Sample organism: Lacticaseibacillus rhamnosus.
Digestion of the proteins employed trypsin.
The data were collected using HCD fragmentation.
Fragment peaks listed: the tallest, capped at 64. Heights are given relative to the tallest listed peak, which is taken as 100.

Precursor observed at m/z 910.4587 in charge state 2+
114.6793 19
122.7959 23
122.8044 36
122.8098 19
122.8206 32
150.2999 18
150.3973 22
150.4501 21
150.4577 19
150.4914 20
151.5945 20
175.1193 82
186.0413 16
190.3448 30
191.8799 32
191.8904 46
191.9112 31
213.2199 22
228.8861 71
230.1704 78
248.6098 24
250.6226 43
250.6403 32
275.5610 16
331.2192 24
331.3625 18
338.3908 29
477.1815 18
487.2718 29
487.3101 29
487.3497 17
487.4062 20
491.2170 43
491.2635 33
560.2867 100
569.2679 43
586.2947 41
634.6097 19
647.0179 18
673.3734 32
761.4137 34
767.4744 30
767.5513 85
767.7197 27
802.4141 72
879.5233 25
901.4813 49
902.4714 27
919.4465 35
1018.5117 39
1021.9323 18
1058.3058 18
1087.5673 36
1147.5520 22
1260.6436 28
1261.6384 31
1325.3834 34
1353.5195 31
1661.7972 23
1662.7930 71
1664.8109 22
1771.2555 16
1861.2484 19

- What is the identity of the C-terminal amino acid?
  Arginine [R].

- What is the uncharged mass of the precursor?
  By the relation M = (m/z − 1.00728) × 2, M is 1818.903 Da.

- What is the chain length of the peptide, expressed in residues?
  The peptide is 13 residues long.

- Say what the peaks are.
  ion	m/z
y1	175.12
y5	586.29
y7	919.45
y8	1018.51
y9	1147.55
y10	1260.64
b1	331.22
b3	560.29
b4	673.37
b5	802.41
b6	901.48
b7	1087.57
y5-NH3	569.27
whole tag	230.17
y10 M+1	1261.64

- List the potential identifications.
  [TMT6plex]-TNDLEVWFPAQDR [confident, 99%]

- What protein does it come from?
  Serine--tRNA ligase (serS, A0A180AWA6), residues 335 to 347.

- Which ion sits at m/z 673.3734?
  The peak at m/z 673.3734 is assigned to b4, which represents the first 4 residues (TNDL), charge 1+.

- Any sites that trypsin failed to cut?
  No site was missed.